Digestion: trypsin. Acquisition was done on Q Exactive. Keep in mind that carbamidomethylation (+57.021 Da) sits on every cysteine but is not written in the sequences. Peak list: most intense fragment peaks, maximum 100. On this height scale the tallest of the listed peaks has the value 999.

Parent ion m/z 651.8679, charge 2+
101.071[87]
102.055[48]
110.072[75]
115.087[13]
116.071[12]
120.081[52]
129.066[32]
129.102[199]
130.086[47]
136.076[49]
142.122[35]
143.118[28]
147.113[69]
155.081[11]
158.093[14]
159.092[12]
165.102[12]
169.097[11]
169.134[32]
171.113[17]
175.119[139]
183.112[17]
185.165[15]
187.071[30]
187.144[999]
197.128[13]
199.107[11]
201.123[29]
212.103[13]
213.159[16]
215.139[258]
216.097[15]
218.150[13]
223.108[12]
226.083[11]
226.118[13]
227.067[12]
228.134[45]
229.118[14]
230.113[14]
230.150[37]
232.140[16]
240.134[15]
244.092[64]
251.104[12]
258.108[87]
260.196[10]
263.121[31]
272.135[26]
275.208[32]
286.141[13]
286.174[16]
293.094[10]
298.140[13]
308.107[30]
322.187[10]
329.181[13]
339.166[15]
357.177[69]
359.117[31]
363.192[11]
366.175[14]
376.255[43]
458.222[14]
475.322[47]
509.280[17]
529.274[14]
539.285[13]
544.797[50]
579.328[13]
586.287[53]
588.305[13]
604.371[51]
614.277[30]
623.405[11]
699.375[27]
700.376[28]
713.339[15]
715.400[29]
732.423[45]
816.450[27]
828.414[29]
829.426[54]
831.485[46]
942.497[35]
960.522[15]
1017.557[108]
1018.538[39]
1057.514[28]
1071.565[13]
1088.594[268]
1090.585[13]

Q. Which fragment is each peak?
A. y1 (147.113) | y2 (275.208) | y3 (376.255) | y4 (475.322) | y5 (604.371) | y6 (732.423) | y7 (831.485) | y8 (960.522) | y9 (1017.557) | y9(2+) (509.280) | y10 (1088.594) | y10(2+) (544.797) | b2 (215.139) | b3 (286.174) | b7 (699.375) | b8 (828.414) | y1-H2O (129.102) | y1-NH3 (130.086) | y6-NH3 (715.400) | y10-NH3 (1071.565) | b2-H2O (197.128) | a2 (187.144) | int AG (129.066) | int VT-H2O (183.112) | int GE (187.071) | int VT (201.123) | int VQ (228.134) | int EV (229.118) | int QE-CO (230.113) | int TK (230.150) | int QE (258.108) | int GEV (286.141) | int EVQ-H2O (339.166) | int EVQ (357.177) | int QEVT (458.222) | Imm-Q (101.071) | Imm-E (102.055)

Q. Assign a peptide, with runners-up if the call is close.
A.
* TIAGEVQEVTKK, probability 0.99